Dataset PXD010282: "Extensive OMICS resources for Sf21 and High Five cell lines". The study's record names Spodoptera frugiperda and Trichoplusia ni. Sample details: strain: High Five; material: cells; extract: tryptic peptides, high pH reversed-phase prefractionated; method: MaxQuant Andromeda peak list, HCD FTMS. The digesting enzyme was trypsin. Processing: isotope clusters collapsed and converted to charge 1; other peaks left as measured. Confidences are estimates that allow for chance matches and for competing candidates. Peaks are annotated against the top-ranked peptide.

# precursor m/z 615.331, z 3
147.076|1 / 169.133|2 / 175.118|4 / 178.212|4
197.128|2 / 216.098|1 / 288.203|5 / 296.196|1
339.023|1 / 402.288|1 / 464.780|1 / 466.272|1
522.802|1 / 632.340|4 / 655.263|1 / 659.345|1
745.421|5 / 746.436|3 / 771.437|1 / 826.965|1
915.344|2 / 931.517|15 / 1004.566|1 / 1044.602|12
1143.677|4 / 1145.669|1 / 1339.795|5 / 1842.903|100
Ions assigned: 175.118 y1 +R, 402.288 y3 +VK, 632.340 y5 +DD, 745.421 y6 +L, 931.517 y8 +SV, 466.272 y8++, 1044.602 y9 +L, 522.802 y9++, 1143.677 y10 +V, 1339.795 y12 +PV, 771.437 y14++ +DS, 147.076 a2, 296.196 int. PVV
Best hit: SSQDSPVVLSVLDDVKR (50%); SSQDSPVVLSVIDDVKR (50%)
I/L variants: identical fragment masses.
Precursor neutral mass: 1842.971 Da